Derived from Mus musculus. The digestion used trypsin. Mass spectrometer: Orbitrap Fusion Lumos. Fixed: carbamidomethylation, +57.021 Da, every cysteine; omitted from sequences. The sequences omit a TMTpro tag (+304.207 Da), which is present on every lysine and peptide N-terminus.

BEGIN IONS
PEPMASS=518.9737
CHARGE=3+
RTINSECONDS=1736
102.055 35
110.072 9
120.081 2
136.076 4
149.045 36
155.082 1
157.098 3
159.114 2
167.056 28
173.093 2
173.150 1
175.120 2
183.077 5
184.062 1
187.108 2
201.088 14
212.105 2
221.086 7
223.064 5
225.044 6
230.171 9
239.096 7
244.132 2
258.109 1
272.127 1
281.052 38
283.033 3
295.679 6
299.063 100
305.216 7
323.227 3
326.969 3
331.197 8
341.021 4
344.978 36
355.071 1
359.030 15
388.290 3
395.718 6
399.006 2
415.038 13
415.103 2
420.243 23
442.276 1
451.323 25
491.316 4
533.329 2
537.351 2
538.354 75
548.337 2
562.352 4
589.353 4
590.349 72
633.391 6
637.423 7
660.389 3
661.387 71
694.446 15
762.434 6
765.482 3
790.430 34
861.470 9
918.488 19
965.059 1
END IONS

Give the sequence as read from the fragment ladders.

The precursor m/z of 518.9737 at charge 3+ translates to a neutral mass of 1553.899 Da.

The y series is read from the C-terminus and starts from water plus a proton (19.018):
y1 451.323: +432.305 = K(+304.21)
y2 538.354: +87.031 = S
y3 637.423: +99.069 = V
y4 694.446: +57.023 = G
y5 765.482: +71.036 = A
What is left from the last y ion to MH+: 789.42 = an unassigned stretch

b ladder, read from the N-terminal end, beginning with a proton (1.007):
b1 420.243: +419.236 = D with the terminal +304.21
b3 590.349: +170.106 = a mass that would fit A + V, or G + L/I
b4 661.387: +71.038 = A
b5 790.430: +129.043 = E
b6 861.470: +71.040 = A
b7 918.488: +57.018 = G
From the last b ion to the whole peptide (MH+, less water): 618.41 = an unassigned stretch

Putting the steps together: D(170.106 Da)AEAGVSK. This is not a full sequence.

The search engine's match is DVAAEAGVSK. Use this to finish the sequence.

170.106: VA, 170.106 by calculation
Peptide mass: 1553.891 Da (calculated).

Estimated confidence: 99%
Ions assigned:
* 102.055 = E immonium
* 157.098 = internal GV
* 159.114 = internal VS-CO
* 173.093 = internal AE-CO
* 183.077 = internal AE-H2O
* 187.108 = internal VS
* 201.088 = internal AE
* 244.132 = internal GVS
* 258.109 = internal EAG
* 272.127 = internal AAE
* 305.216 = cleaved tag
* 420.243 = b1
* 451.323 = y1
* 491.316 = a2
* 538.354 = y2
* 562.352 = a3
* 590.349 = b3
* 633.391 = a4
* 637.423 = y3
* 661.387 = b4
* 694.446 = y4
* 762.434 = a5
* 765.482 = y5
* 790.430 = b5
* 861.470 = b6
* 918.488 = b7